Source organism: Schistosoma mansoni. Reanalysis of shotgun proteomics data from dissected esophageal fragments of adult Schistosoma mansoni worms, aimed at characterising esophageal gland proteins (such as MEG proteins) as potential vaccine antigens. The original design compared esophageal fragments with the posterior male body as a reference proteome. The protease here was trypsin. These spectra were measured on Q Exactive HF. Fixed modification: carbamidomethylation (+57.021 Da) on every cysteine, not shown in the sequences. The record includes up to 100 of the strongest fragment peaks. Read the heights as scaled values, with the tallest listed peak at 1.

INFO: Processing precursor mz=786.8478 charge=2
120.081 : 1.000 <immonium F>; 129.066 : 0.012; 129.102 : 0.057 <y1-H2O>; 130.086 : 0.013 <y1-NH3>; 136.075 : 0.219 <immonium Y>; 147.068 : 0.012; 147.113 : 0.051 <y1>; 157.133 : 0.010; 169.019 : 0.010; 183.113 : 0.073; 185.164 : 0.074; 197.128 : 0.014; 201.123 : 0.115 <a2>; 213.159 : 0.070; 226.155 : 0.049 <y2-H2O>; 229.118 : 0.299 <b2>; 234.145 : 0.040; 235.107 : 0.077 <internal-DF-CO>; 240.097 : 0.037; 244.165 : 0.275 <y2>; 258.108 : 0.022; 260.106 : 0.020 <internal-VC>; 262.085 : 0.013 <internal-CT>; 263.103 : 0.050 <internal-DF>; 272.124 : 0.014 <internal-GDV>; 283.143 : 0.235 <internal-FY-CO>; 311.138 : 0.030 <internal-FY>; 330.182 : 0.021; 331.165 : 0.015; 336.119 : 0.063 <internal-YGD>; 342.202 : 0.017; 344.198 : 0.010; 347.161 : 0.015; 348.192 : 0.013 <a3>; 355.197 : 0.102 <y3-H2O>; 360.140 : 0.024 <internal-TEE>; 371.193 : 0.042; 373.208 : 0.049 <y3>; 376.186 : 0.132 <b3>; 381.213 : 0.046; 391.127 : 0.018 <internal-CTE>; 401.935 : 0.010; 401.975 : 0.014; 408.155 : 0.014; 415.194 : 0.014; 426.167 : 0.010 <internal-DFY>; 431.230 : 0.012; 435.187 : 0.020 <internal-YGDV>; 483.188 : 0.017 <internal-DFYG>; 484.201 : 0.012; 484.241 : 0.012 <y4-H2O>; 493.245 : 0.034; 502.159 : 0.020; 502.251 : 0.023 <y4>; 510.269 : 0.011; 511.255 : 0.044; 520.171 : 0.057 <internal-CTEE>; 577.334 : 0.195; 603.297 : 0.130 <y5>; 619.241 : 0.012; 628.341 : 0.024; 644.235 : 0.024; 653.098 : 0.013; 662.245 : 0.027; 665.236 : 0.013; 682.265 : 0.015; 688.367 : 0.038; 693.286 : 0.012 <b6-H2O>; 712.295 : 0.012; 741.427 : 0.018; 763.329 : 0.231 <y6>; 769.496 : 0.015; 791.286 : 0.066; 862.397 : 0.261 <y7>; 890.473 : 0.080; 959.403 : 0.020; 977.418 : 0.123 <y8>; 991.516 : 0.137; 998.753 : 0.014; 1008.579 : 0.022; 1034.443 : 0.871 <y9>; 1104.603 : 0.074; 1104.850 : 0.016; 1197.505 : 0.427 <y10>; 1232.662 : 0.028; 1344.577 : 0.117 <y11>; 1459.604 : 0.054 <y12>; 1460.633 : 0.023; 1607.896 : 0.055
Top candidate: LDFYGDVCTEEPK
Posterior probability: 99%
Mods: only the fixed ones; Formula: C69H101N15O25S; Precursor mass error: -0.2 ppm; Protein: Hsp90 co-chaperone (Tebp), putative (A0A3Q0KHL3); Organism: Schistosoma mansoni; Precursor neutral mass: 1571.681 Da
Probable second peptide in the scan: VLEQLTGQQPVFSK (2+, m/z 787.43): b2 213.16, y2 234.15, b3 342.20, y3 381.21, y5 577.33, y8 890.47, y9 991.52, y10 1104.60, y11 1232.66